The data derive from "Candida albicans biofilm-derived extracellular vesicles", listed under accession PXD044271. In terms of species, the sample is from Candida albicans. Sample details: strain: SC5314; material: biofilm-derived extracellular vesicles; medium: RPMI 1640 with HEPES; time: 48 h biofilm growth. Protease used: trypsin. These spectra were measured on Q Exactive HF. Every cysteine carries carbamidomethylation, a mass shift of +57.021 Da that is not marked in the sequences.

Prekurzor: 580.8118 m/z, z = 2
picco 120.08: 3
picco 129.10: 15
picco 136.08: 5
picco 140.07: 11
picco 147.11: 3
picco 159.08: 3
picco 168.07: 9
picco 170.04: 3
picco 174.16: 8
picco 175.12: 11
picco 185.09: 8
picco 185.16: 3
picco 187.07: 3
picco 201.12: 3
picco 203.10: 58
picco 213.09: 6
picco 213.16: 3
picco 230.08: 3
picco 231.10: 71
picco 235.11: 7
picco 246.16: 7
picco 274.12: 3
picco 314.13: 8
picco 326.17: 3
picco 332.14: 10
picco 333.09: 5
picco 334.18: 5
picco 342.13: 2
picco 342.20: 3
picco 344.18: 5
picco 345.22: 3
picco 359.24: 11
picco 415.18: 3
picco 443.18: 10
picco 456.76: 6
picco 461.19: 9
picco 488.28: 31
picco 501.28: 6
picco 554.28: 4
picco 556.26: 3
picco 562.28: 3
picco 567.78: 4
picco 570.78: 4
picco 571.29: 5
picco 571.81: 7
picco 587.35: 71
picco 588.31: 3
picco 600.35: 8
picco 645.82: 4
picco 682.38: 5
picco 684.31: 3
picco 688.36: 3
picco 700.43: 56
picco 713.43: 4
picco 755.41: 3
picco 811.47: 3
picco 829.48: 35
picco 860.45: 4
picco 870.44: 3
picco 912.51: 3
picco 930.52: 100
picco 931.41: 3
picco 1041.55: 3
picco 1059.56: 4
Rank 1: TETEIVELAR
Chance of being right: 99%
Mods: none
Elemental formula: C49H85N13O19
Monoisotopic mass: 1159.6085 Da
Error: +0.5 ppm
Share of listed intensity explained: 76%
Bond coverage: 9 of 9
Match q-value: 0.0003
Protein match: pyridoxal 5'-phosphate synthase (glutamine hydrolyzing) (SNZ1, Q5AIA6)
Protein positions: 176-185
Peak labels: 175.12 -> y1, 246.16 -> y2, 359.24 -> y3, 488.28 -> y4, 587.35 -> y5, 700.43 -> y6, 829.48 -> y7, 930.52 -> y8, 1059.56 -> y9, 231.10 -> b2, 332.14 -> b3, 461.19 -> b4, 811.47 -> y7-18, 912.51 -> y8-18, 456.76 -> y8-18^2, 1041.55 -> y9-18, 213.09 -> b2-18, 314.13 -> b3-18, 443.18 -> b4-18, 556.26 -> b5-18, 203.10 -> a2, 571.81 -> precursor-18^2, 185.16 -> int. IV-28, 213.16 -> int. IV, 326.17 -> int. TEI-18, 342.20 -> int. EIV, 344.18 -> int. TEI